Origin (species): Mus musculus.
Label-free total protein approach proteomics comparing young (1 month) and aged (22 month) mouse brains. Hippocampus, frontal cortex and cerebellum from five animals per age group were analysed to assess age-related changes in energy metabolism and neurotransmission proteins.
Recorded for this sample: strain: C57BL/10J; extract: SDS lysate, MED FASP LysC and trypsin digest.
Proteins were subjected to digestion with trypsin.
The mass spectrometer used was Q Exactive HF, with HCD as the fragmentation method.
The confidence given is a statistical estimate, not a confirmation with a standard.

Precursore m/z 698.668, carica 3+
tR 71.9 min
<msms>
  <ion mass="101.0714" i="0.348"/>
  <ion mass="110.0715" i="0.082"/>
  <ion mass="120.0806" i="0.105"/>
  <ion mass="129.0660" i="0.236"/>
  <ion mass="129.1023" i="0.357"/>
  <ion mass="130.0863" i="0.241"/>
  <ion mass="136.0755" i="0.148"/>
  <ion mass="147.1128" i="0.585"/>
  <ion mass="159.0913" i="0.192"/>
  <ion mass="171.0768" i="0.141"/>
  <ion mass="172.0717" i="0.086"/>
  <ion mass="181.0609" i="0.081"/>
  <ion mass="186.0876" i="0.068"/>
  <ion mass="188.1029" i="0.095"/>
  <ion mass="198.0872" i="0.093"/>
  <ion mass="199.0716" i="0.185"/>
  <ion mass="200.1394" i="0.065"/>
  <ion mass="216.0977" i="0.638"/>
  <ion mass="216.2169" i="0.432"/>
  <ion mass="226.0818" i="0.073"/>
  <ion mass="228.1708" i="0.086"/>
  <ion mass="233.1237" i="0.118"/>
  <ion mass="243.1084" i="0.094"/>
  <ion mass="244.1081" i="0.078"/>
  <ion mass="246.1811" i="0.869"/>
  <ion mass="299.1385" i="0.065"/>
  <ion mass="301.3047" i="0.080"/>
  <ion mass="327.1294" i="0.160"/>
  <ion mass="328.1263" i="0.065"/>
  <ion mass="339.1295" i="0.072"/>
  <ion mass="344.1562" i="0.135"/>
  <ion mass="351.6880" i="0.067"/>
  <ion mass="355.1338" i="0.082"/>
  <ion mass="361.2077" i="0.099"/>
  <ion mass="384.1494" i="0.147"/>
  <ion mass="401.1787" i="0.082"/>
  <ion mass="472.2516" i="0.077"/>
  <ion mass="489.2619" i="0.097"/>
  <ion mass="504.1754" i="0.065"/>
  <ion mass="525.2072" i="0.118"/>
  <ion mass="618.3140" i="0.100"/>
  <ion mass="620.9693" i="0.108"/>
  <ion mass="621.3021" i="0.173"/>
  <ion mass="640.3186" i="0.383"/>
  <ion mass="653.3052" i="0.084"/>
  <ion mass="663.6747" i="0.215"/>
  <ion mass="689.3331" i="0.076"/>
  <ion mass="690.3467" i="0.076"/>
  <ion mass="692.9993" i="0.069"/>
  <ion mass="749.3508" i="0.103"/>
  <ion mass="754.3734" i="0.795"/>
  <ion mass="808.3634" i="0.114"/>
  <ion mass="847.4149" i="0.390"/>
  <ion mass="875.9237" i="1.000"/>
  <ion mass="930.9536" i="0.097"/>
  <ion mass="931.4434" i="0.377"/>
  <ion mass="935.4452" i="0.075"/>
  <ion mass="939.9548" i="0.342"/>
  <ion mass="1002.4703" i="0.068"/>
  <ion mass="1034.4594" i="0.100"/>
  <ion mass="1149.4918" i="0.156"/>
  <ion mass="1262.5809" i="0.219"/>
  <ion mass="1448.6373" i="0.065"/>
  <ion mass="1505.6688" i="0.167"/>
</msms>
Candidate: TNQGWLDSSRSLMEQDVK
Est. probability: 99%
Calculated monoisotopic mass: 2092.9848 Da
Explained intensity: 65%
Bonds covered: 11 of 17
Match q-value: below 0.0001
Observed mass: 2092.982 Da
Ions assigned:
y1: 147.1128
y2: 246.1811
y3: 361.2077
y4: 489.2619
y5: 618.3140
y6: 749.3508
y11++: 640.3186
y13++: 754.3734
y14++: 847.4149
y15++: 875.9237
y16++: 939.9548
b2: 216.0977
b3: 344.1562
b4: 401.1787
y1-H2O: 129.1023
y1-NH3: 130.0863
y2-H2O: 228.1708
y16-H2O++: 930.9536
b2-H2O: 198.0872
b2-NH3: 199.0716
b3-NH3: 327.1294
b4-NH3: 384.1494
a2: 188.1029
p-NH3+++: 692.9993
int(QG): 186.0876
int(NQ): 243.1084
int(GW): 244.1081
int(MEQD): 504.1754
immonium Q: 101.0714
immonium W: 159.0913